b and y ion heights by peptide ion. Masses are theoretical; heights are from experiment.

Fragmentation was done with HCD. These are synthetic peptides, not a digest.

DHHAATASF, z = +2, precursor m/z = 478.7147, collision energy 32
add_peak(166.086, 100) (y1);
add_peak(253.093, 17) (b2);
add_peak(253.118, 72) (y2);
add_peak(266.617, 5) (b5^2);
add_peak(317.141, 9) (b6^2);
add_peak(352.659, 8) (b7^2);
add_peak(390.152, 32) (b3);
add_peak(396.175, 5) (b8^2);
add_peak(461.189, 31) (b4);
add_peak(532.226, 30) (b5);
add_peak(633.274, 19) (b6);
add_peak(704.311, 14) (b7);
add_peak(791.343, 8) (b8)

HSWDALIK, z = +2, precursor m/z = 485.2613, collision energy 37
add_peak(147.113, 85) (y1);
add_peak(225.098, 67) (b2);
add_peak(260.197, 40) (y2);
add_peak(373.281, 10) (y3);
add_peak(411.178, 8) (b3);
add_peak(444.318, 16) (y4);
add_peak(526.204, 42) (b4);
add_peak(559.345, 6) (y5);
add_peak(597.242, 100) (b5);
add_peak(710.326, 40) (b6);
add_peak(745.424, 7) (y6);
add_peak(832.456, 17) (y7)

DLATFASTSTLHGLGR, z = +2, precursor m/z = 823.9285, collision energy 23
add_peak(175.119, 7) (y1);
add_peak(229.118, 20) (b2);
add_peak(232.140, 27) (y2);
add_peak(300.155, 28) (b3);
add_peak(345.224, 8) (y3);
add_peak(401.203, 37) (b4);
add_peak(402.246, 57) (y4);
add_peak(514.778, 5) (y10^2);
add_peak(539.305, 53) (y5);
add_peak(548.271, 17) (b5);
add_peak(550.296, 11) (y11^2);
add_peak(619.309, 33) (b6);
add_peak(623.831, 34) (y12^2);
add_peak(652.389, 21) (y6);
add_peak(674.354, 83) (y13^2);
add_peak(706.341, 13) (b7);
add_peak(709.873, 80) (y14^2);
add_peak(753.437, 25) (y7);
add_peak(766.415, 30) (y15^2);
add_peak(807.388, 6) (b8);
add_peak(840.469, 52) (y8);
add_peak(894.420, 3) (b9);
add_peak(941.516, 43) (y9);
add_peak(1028.548, 100) (y10);
add_peak(1099.585, 90) (y11);
add_peak(1108.552, 4) (b11);
add_peak(1245.611, 34) (b12);
add_peak(1246.654, 59) (y12);
add_peak(1302.632, 6) (b13);
add_peak(1347.702, 17) (y13);
add_peak(1415.717, 21) (b14);
add_peak(1418.739, 6) (y14);
add_peak(1472.738, 5) (b15)